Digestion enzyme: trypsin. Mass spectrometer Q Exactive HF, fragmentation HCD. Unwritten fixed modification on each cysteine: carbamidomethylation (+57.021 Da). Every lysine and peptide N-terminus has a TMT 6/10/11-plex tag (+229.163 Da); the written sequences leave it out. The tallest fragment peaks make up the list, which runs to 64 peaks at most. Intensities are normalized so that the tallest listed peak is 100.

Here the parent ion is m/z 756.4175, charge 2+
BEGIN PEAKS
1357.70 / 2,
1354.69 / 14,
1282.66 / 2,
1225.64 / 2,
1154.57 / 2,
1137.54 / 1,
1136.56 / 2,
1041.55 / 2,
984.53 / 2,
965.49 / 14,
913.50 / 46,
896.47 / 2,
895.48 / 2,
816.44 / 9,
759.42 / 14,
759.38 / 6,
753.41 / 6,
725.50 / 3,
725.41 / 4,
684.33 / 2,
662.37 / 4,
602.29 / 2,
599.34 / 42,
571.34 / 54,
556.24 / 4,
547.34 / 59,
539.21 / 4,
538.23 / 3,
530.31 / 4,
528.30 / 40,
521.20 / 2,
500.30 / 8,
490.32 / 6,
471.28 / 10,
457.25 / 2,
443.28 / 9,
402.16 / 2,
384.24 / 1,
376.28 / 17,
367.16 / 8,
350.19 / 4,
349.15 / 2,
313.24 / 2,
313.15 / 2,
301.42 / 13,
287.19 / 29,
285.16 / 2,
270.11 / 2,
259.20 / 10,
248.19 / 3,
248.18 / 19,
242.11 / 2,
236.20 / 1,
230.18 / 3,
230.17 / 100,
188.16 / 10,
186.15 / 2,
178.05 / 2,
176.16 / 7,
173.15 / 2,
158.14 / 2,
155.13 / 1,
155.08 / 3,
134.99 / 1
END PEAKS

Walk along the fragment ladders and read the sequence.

Neutral precursor mass: 1510.820 Da, from m/z 756.4175 at charge 2+.

y series (read from the C-terminus; start 19.018, water plus a proton):
y1 376.28: +357.26 = K(+229.16)
y2 490.32: +114.04 = N
y3 547.34: +57.02 = G
y4 662.37: +115.03 = D
y5 759.42: +97.05 = P
y6 816.44: +57.02 = G
y7 913.50: +97.06 = P
y8 984.53: +71.03 = A
y9 1041.55: +57.02 = G
y11 1225.64: +184.09 = a gap consistent with P + S
Remainder from the last y ion to MH+: 286.19 = G with the terminal +229.16

Starting from a proton (1.007), the b series reads from the N-terminus:
b1 287.19: +286.18 = G with the terminal +229.16
b2 384.24: +97.05 = P
b3 471.28: +87.04 = S
b4 528.30: +57.02 = G
b5 599.34: +71.04 = A
b7 753.41: +154.07 = a gap consistent with G + P
b9 965.49: +212.08 = a gap consistent with D + P
b11 1136.56: +171.07 = a gap consistent with G + N
Taking water and the last b ion from MH+ leaves 357.26 = K(+229.16)

The spectrum is assigned to GPSGAPGPDGNK, calculated mass 1510.815 Da.

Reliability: almost certain
Identified fragments: 376.28 = y1 +K; 490.32 = y2 +N; 547.34 = y3 +G; 662.37 = y4 +D; 759.42 = y5 +P; 816.44 = y6 +G; 913.50 = y7 +P; 457.25 = y7²⁺; 984.53 = y8 +A; 1041.55 = y9 +G; 1225.64 = y11 +PS; 287.19 = b1 +G; 384.24 = b2 +P; 471.28 = b3 +S; 528.30 = b4 +G; 599.34 = b5 +A; 753.41 = b7 +PG; 965.49 = b9 +PD; 1136.56 = b11 +GN; 530.31 = y3-NH3; 895.48 = y7-H2O; 896.47 = y7-NH3; 259.20 = a1; 443.28 = a3; 500.30 = a4; 571.34 = a5; 725.41 = a7; 155.08 = PG internal; 242.11 = PSG internal; 270.11 = GPD internal; 313.15 = PSGA internal; 367.16 = PGPD internal; 538.23 = PGPDGN internal; 230.17 = intact tag